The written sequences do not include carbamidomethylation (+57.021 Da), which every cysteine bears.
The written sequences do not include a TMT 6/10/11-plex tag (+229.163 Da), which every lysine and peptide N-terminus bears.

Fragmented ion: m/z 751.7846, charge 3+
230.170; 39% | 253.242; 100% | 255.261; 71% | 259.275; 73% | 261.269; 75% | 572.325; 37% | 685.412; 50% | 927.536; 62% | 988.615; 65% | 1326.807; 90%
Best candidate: VNELIEPQLPVKYPR
Probability correct: 0.90
Other possibilities: none close
Modifications: only the fixed ones
Monoisotopic mass: 2252.3298 Da
Share of listed intensity explained: 52%
Order not shown by the fragments: V1-E3, I5-E6, P7-L9, P10-R15
Fragment assignments:
230.170 tag ion
572.325 b(3)
685.412 b(4)
927.536 b(6)
988.615 y(6)
1326.807 y(9)

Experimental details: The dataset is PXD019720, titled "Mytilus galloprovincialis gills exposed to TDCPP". The sample was obtained from Mytilus galloprovincialis. Sample details: run type: fraction series; material: gills; mixed conditions: control, solvent control (acetone) and TDCPP 10 µg/L at 7 and 28 days; extract: high pH reversed-phase peptide fraction; fraction: fraction 6. The proteins underwent trypsin digestion. The instrument was LTQ Orbitrap Elite.